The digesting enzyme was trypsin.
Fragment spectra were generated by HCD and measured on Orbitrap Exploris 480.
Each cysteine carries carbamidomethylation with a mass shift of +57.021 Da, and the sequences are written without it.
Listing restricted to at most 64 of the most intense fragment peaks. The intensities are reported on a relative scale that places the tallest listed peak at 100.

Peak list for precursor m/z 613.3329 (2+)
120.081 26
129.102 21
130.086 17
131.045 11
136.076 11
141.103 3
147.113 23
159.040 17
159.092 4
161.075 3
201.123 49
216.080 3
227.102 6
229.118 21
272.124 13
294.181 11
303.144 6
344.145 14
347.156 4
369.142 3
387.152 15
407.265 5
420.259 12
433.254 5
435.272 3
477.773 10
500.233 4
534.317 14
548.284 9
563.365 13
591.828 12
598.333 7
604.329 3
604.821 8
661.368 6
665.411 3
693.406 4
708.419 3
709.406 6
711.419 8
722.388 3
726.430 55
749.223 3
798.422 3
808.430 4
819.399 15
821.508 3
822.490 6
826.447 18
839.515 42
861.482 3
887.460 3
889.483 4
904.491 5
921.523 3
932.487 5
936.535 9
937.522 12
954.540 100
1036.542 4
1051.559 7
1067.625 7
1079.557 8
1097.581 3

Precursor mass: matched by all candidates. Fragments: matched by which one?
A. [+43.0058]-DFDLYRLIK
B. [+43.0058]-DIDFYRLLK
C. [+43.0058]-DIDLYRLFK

Choice C ([+43.0058]-DIDLYRLFK).

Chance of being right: 85%
Peak annotations: 120.081: imm F, 129.102: y1-H2O, 130.086: y1-NH3, 131.045: a1, 136.076: imm Y, 147.113: y1, 159.040: b1, 201.123: ID-CO internal, 229.118: ID internal, 272.124: b2, 294.181: y2, 369.142: b3-H2O, 387.152: b3, 407.265: y3, 420.259: y6^2, 433.254: LYR internal, 477.773: y7^2, 500.233: b4, 534.317: y8^2, 548.284: DLYR internal, 563.365: y4, 604.329: prec-H2O^2, 604.821: prec-NH3^2, 709.406: y5-NH3, 726.430: y5, 819.399: b6, 822.490: y6-NH3, 839.515: y6, 904.491: a7, 932.487: b7, 936.535: y7-H2O, 937.522: y7-NH3, 954.540: y7, 1051.559: a8, 1067.625: y8, 1079.557: b8